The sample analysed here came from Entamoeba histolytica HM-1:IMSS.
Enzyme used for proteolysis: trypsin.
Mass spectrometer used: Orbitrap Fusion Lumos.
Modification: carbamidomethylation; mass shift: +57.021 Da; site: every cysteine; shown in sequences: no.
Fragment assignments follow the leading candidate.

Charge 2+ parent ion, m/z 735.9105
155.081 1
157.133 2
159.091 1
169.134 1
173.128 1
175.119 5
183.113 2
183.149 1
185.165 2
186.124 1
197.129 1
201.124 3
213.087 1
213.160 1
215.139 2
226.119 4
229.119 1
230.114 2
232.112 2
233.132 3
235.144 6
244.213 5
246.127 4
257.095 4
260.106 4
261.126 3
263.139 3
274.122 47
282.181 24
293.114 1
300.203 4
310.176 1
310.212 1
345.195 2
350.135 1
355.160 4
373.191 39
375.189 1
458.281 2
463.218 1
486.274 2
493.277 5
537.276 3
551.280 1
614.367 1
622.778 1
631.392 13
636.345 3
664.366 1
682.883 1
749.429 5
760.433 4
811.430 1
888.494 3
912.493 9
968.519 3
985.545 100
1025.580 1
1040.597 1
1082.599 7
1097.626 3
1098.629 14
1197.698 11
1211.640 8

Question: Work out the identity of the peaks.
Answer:
169.13	PV-CO internal
175.12	y1
185.17	VI-CO internal
197.13	PV internal
213.16	VI internal
226.12	PQ internal
232.11	CV-CO internal
246.13	a2
260.11	CV internal
274.12	b2
310.21	VIP internal
345.20	a3
355.16	PQE internal
373.19	b3
458.28	a4
486.27	b4
493.28	y8^2
551.28	PQEPV internal
614.37	y5-NH3
631.39	y5
664.37	PQEPVL internal
760.43	y6
888.49	y7
968.52	y8-NH3
985.55	y8
1098.63	y9
1197.70	y10

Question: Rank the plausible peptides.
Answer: LCVIPQEPVLFR, confident, 99%

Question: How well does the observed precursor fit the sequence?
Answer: From the calculated m/z, 735.9105, an error of 0.0 ppm follows.

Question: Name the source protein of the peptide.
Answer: Multidrug resistance protein, putative (EHI_100320, C4M0V2), residues 1401 to 1412.

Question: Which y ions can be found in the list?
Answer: y1, y5, y6, y7, y8, y9 and y10.